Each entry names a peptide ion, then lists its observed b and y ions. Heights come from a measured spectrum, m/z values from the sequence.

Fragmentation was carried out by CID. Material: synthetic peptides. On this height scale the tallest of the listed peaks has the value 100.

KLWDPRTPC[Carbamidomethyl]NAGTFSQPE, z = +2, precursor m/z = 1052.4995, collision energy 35
373.1718|0.4 <y3>
428.2656|2.5 <b3>
460.2038|0.1 <y4>
543.2925|61.5 <b4>
607.2722|0.5 <y5>
640.3453|0.3 <b5>
670.3324|0.5 <b11^2+>
708.3199|0.6 <y6>
732.8304|0.4 <y13^2+>
749.3670|0.9 <b13^2+>
765.3414|1.1 <y7>
781.3568|3.5 <y14^2+>
796.4464|1.5 <b6>
822.9012|1.4 <b14^2+>
836.3785|1.6 <y8>
838.8703|0.4 <y15^2+>
866.4172|4.3 <b15^2+>
897.4941|3.0 <b7>
930.4465|52.7 <b16^2+>
931.9100|12.7 <y16^2+>
950.4214|0.7 <y9>
978.9729|10.6 <b17^2+>
988.4520|5.1 <y17^2+>
994.5469|0.1 <b8>
1110.4520|0.2 <y10>
1154.5775|0.7 <b9>
1207.5048|3.7 <y11>
1268.6205|1.4 <b10>
1308.5525|1.2 <y12>
1339.6576|2.3 <b11>
1396.6791|1.0 <b12>
1464.6536|0.2 <y13>
1497.7267|0.7 <b13>
1561.7064|100.0 <y14>
1644.7952|1.7 <b14>
1676.7333|1.3 <y15>
1731.8271|1.2 <b15>
1859.8857|1.1 <b16>
1862.8126|0.2 <y16>

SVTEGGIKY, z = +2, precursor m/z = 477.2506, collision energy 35
182.0812|50.8 <y1>
187.1077|19.9 <b2>
269.1552|0.1 <y5^2+>
288.1554|4.8 <b3>
310.1761|21.5 <y2>
333.6765|0.1 <y6^2+>
384.2003|16.4 <y7^2+>
386.7136|17.7 <b8^2+>
417.1980|3.8 <b4>
423.2602|1.6 <y3>
433.7346|0.6 <y8^2+>
480.2816|1.3 <y4>
531.2409|1.6 <b6>
537.3031|14.6 <y5>
644.3250|40.4 <b7>
666.3457|8.8 <y6>
767.3934|85.1 <y7>
772.4199|100.0 <b8>
866.4618|0.2 <y8>

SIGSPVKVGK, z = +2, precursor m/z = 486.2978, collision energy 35
147.1128|4.2 <y1>
201.1234|26.7 <b2>
204.1343|5.3 <y2>
258.1448|6.1 <b3>
303.2027|6.1 <y3>
314.2130|18.3 <y6^2+>
335.2001|0.8 <b7^2+>
345.1768|11.2 <b4>
357.7291|6.7 <y7^2+>
384.7343|2.2 <b8^2+>
386.2398|52.1 <y8^2+>
413.2451|2.5 <b9^2+>
431.2976|4.8 <y4>
442.2296|1.7 <b5>
442.7818|11.0 <y9^2+>
530.3661|2.9 <y5>
541.2980|2.3 <b6>
627.4188|60.1 <y6>
669.3930|4.7 <b7>
714.4509|9.1 <y7>
768.4614|7.6 <b8>
771.4723|100.0 <y8>
825.4828|7.7 <b9>
884.5564|0.2 <y9>